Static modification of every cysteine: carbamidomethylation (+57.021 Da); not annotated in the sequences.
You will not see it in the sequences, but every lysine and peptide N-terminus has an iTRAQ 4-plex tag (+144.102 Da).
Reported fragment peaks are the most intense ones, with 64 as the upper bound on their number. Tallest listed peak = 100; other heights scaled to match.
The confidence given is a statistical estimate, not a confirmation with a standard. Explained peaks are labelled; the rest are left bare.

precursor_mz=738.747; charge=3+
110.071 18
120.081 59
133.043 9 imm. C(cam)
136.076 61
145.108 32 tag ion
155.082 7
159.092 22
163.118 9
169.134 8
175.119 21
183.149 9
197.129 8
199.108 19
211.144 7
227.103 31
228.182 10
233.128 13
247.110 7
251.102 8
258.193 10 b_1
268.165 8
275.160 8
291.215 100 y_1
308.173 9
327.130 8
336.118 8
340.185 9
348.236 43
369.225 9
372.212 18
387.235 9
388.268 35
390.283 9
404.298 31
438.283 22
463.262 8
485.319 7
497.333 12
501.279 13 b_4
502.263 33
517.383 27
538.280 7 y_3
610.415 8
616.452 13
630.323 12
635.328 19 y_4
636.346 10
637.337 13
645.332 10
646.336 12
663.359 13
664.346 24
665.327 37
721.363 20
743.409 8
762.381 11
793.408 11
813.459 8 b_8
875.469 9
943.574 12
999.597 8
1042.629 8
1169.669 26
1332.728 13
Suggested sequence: LGN[Deamidated]AGIAALCPGLLLPSCK [low, 40%]; else ELDQVISERDILGSQLVR [very low, 5%]
More than one sequence is compatible with the scan.
Measured neutral mass: 2213.219 Da

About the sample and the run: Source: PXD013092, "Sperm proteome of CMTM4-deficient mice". Taxonomy: Mus musculus. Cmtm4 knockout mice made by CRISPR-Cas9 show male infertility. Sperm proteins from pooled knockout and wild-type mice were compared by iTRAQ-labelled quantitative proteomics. Conditions of this sample: material: sperm; itraq mix: Cmtm4 knockout and wild type. Enzymatic digestion was performed using trypsin. Instrument | Q Exactive.